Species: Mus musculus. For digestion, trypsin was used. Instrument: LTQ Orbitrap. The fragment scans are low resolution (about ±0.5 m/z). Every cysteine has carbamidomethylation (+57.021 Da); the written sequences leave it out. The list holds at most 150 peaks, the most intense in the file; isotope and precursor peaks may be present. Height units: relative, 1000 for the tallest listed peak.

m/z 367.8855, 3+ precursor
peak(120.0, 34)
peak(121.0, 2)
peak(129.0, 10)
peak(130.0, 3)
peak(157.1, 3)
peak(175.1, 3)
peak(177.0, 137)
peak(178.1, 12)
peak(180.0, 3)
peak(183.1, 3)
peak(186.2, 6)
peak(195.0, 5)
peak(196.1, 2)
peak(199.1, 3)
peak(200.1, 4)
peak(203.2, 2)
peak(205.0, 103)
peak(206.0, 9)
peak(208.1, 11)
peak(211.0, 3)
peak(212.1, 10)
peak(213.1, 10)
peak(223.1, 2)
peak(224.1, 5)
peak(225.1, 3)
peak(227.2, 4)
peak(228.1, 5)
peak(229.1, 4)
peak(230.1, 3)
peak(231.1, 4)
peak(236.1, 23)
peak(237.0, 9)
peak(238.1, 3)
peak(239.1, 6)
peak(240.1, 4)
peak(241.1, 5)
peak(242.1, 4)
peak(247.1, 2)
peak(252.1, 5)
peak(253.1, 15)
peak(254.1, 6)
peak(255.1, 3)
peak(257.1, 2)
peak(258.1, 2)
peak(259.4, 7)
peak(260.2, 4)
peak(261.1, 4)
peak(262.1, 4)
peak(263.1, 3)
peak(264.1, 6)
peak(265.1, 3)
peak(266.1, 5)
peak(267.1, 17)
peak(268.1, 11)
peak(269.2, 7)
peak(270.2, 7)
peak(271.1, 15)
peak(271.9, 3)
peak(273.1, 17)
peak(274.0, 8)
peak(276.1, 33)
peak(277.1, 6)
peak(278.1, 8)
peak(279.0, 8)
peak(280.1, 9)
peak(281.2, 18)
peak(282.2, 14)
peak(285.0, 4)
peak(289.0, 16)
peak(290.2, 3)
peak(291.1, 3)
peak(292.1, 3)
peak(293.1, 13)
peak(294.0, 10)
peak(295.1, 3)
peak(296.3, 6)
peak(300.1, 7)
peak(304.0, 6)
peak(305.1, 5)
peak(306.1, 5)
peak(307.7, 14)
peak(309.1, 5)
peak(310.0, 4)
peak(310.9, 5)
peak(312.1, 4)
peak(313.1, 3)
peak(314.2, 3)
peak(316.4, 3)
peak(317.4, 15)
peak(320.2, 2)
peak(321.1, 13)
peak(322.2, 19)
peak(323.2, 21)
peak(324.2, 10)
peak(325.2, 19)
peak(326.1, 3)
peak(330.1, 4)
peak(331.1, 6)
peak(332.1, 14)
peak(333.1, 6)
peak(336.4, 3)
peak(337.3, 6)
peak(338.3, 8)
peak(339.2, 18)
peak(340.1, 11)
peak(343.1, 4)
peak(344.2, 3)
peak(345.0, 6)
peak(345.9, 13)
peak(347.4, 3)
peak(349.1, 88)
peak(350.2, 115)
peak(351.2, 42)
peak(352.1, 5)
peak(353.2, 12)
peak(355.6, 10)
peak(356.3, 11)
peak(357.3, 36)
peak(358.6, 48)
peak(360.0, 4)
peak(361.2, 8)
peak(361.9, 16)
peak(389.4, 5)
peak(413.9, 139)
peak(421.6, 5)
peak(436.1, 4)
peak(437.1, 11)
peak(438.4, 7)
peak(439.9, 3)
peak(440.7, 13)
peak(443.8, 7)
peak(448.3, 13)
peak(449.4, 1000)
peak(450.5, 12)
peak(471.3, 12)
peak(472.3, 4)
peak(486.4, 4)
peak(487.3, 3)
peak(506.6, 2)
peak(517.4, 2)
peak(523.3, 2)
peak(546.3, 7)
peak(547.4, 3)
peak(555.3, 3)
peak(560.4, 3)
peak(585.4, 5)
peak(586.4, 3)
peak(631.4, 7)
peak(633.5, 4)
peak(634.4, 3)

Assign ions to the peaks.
{"236.1": "y4++", "413.9": "y7++ +LKN", "449.4": "y8++ +A", "349.1": "y9+++ +F", "205.0": "b2+ +GF", "276.1": "b3+ +A", "177.0": "a2+", "120.0": "F immonium"}

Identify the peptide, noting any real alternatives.
- GFALKNPNIK [98%]

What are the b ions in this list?
b2 and b3.

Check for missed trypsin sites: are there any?
Missed cleavages: 1; C-terminal to K5.